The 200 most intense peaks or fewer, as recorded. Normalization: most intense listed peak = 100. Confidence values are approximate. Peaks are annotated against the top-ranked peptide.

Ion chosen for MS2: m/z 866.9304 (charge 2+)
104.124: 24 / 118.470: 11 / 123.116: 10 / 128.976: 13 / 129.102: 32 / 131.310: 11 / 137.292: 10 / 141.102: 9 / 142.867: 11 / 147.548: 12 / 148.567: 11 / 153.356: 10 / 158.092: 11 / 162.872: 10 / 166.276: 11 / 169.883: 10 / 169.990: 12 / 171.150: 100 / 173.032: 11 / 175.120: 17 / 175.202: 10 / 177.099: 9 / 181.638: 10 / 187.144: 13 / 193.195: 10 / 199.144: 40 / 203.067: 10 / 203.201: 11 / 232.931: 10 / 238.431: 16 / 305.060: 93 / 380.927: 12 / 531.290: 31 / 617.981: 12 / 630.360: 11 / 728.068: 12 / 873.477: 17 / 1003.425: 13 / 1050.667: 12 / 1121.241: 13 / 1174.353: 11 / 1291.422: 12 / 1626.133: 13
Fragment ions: 175.120 = y1, 531.290 = y4, 630.360 = y5, 873.477 = y7, 199.144 = b2, 158.092 = y1-NH3, 171.150 = a2
Peptide candidates:
1. VVDSMDNVDKVVQER (90%)
PTMs: none
Molecular formula: C71H121N21O27S
Calculated mass: 1731.8461 Da
Share of listed intensity explained: 30%
Bond coverage: 5 of 14
Source protein: Large ribosomal subunit protein uL29m (Mrpl47, Q8K2Y7)
Organism: Mus musculus
Precursor neutral mass: 1731.846 Da

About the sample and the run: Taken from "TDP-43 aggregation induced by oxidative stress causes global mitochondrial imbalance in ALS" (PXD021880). This one is from Mus musculus. For digestion, trypsin was used. For these measurements the instrument was Q Exactive HF. Processing: isotope clusters collapsed and converted to charge 1; other peaks left as measured.